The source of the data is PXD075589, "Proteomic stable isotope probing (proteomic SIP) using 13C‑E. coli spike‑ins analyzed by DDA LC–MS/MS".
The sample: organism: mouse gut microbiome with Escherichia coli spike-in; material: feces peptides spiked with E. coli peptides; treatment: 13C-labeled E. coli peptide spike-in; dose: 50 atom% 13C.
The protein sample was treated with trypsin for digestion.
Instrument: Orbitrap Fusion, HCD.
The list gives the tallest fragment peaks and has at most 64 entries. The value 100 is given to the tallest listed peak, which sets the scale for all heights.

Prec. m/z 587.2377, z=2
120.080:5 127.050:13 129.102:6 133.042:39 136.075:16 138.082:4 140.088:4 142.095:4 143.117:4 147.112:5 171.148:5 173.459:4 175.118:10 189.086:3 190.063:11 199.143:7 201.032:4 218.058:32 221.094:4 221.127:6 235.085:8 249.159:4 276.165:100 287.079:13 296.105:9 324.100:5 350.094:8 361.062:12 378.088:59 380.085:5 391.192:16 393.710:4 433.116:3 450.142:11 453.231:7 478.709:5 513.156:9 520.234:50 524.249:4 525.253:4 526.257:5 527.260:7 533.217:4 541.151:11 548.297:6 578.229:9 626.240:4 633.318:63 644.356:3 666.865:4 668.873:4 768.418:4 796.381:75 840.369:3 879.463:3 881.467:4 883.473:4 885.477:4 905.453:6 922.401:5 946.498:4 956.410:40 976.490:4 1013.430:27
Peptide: C[+57.0215]GC[+57.0215]YIEDTR
Reliability: high, 99%
Molecular formula: C46H72N14O18S2
Bonds covered: 8 of 8
Measured neutral mass: 1172.461 Da
Matched peaks: a1 133.04, Y immonium 136.08, y1 175.12, a2 190.06, b2 218.06, y2 276.17, internal C[+57.0215]Y-CO 296.11, internal C[+57.0215]Y 324.10, a3 350.09, b3 378.09, y3 391.19, y7²⁺ 478.71, a4 513.16, y4 520.23, b4 541.15, prec-H2O²⁺ 578.23, y5 633.32, y6 796.38, y7 956.41, y8 1013.43